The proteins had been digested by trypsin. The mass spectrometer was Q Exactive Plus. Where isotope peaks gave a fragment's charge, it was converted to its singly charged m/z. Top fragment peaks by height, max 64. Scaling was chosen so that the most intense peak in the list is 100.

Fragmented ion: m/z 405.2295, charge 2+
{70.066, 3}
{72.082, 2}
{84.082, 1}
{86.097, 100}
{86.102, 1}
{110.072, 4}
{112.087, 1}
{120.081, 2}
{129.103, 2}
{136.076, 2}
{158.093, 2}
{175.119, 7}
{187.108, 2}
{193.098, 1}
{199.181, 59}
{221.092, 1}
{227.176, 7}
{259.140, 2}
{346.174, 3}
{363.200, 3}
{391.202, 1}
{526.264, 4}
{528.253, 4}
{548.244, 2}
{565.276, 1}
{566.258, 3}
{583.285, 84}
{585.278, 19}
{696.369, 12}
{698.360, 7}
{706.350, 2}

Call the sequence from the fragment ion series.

The precursor at m/z 405.2295, charge 2+, has a neutral mass of 808.444 Da.

From a start of water plus a proton (19.018), the y ions read from the C-terminal end:
y1 175.119: +156.101 = R
y3 363.200: +188.081 = perhaps G + M, or S + T (order unknown)
y4 526.264: +163.064 = Y
y5 583.285: +57.021 = G
y6 696.369: +113.084 = L/I
From the final y ion to the full peptide (MH+): 113.08 = L/I

Putting the steps together: LLGY(188.081 Da)R. This is not a full sequence. Each L may be isoleucine.

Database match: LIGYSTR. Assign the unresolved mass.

188.081 Da is ST, whose residues add up to 188.080.
The peptide's calculated mass is 808.444 Da.

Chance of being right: 0.99
Fragment matches:
- immonium L/I, 86.097
- immonium R-NH3, 112.087
- immonium Y, 136.076
- y1-NH3, 158.093
- y1, 175.119
- int(GY-CO), 193.098
- a2, 199.181
- int(GY), 221.092
- b2, 227.176
- y2-NH3, 259.140
- y3-NH3, 346.174
- y3, 363.200
- y4, 526.264
- y5-H2O, 565.276
- y5-NH3, 566.258
- y5, 583.285
- y6, 696.369